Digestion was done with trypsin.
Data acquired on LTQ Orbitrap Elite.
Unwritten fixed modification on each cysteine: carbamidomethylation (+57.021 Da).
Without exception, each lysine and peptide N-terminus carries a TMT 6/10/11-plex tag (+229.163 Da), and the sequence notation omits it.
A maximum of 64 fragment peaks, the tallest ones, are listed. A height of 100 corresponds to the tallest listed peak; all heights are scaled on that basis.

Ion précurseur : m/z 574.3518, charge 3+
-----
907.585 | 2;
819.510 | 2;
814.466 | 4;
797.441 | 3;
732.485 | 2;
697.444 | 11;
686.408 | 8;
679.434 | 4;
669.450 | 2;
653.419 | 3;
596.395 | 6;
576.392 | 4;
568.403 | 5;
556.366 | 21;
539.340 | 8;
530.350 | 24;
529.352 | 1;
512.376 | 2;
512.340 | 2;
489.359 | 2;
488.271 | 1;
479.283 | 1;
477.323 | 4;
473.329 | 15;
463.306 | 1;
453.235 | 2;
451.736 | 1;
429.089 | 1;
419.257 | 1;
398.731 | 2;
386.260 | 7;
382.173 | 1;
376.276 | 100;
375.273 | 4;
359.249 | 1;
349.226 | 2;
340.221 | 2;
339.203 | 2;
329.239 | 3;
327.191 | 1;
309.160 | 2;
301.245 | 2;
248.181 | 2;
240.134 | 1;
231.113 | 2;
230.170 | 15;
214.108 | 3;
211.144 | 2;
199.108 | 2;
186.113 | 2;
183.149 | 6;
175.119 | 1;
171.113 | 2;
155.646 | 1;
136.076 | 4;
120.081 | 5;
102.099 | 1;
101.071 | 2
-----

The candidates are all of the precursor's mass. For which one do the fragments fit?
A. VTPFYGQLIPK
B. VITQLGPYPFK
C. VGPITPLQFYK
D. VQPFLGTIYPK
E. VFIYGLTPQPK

Best fit: C
Matched b and y ion counts: 3 for A, 2 for B, 9 for C, 3 for D and 3 for E.

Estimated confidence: 99%
Matched peaks: Q immonium 101.071, F immonium 120.081, Y immonium 136.076, internal TP-CO 171.113, internal PI-CO 183.149, internal TP 199.108, internal PI 211.144, whole tag 230.170, a1 301.245, b1 329.239, internal PLQ 339.203, y1-NH3 359.249, y1 376.276, b2 386.260, y2 539.340, a4 568.403, b4 596.395, a5 669.450, b5-H2O 679.434, y3 686.408, b5 697.444, y4-NH3 797.441, y4 814.466, b7 907.585